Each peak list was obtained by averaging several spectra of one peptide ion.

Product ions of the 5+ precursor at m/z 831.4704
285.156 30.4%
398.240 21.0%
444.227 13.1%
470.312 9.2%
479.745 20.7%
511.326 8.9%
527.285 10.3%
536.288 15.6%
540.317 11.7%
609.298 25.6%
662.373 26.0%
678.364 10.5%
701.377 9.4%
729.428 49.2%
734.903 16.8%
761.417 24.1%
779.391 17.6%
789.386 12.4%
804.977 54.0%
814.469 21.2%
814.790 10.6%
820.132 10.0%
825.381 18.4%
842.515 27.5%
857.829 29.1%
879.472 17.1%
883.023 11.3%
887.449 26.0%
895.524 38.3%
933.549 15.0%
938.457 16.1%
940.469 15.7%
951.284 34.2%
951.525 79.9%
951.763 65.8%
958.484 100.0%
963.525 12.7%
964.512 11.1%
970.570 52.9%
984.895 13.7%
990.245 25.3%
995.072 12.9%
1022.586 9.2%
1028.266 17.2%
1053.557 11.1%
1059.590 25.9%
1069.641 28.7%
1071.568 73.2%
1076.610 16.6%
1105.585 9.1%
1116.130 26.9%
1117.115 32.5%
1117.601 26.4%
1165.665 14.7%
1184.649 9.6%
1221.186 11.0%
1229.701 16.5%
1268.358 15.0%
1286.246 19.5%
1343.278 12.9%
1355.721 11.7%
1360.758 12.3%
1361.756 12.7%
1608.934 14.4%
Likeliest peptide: VGSKIDTEGALLGN(+0.98)IILQVLESHGVPTVNKVQLGTTPVVR
Assignment confidence: 0.80
Competing matches: VGSKIDTEGALLGNIILQ(+0.98)VLESHGVPTVNKVQLGTTPVVR 0.20
Localization is not certain.
From protein: Glycine betaine-binding protein YehZ (yehZ, P33362)
Residues: 29-68
Explained peaks for the first candidate: 398.24 -> int(VQLG) | 444.23 -> b9^2 | 470.31 -> y4 | 479.75 -> b10^2 | 527.29 -> b11-H2O^2 | 536.29 -> b11^2 | 540.32 -> int(PTVNK) | 701.38 -> b7 | 729.43 -> y7 | 804.98 -> y15^2 | 820.13 -> y23^3 | 842.52 -> y8 | 857.83 -> y24^3 | 883.02 -> y17^2 | 887.45 -> b9 | 895.52 -> y25^3 | 940.47 -> b10-H2O | 958.48 -> b10 | 970.57 -> y9 | 995.07 -> y19^2 | 1028.27 -> y29^3 | 1053.56 -> b11-H2O | 1059.59 -> y20^2 | 1069.64 -> y10 | 1071.57 -> b11 | 1116.13 -> y21^2 | 1165.67 -> y22^2 | 1184.65 -> b12 | 1221.19 -> y23-NH3^2 | 1229.70 -> y23^2 | 1286.25 -> y24^2 | 1608.93 -> y15

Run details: Organism of origin: Escherichia coli. Dissociation method: HCD.